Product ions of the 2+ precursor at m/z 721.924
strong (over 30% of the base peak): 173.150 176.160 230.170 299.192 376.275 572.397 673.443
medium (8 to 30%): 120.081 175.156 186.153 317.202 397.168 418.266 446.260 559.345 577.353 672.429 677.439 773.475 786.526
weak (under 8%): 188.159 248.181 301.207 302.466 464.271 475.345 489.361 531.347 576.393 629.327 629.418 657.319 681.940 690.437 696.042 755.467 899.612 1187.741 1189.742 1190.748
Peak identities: 376.275 = y1 +K(tmt); 475.345 = y2 +V; 572.397 = y3 +P; 673.443 = y4 +T; 786.526 = y5 +I; 899.612 = y6 +L; 397.168 = b1 +(tmt)-S(ph); 657.319 = b3 +FL; 446.260 = b2-H3PO4; 559.345 = b3-H3PO4; 672.429 = b4-H3PO4; 773.475 = b5-H3PO4; 629.327 = a3; 120.081 = immonium F; 230.170 = cleaved tag
Peptide call: (tmt)-S(ph)FLITPVK(tmt)
Estimated confidence: secure
Lower-ranked matches: nothing close
Molecular formula: C60[13C]8H114N11[15N]2O18P
Matched intensity: 59%
Protein: CRACD-like protein (CRACDL, Q6NV74)

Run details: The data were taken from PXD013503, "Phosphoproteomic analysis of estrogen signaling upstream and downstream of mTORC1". This one is from Homo sapiens. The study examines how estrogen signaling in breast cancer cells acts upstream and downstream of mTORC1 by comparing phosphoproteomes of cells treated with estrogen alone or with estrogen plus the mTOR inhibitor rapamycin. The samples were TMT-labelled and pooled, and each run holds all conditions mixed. Recorded for this sample: strain: MCF-7; material: cells; mixed conditions: estrogen; estrogen plus rapamycin. The experiment used Q Exactive as its mass spectrometer.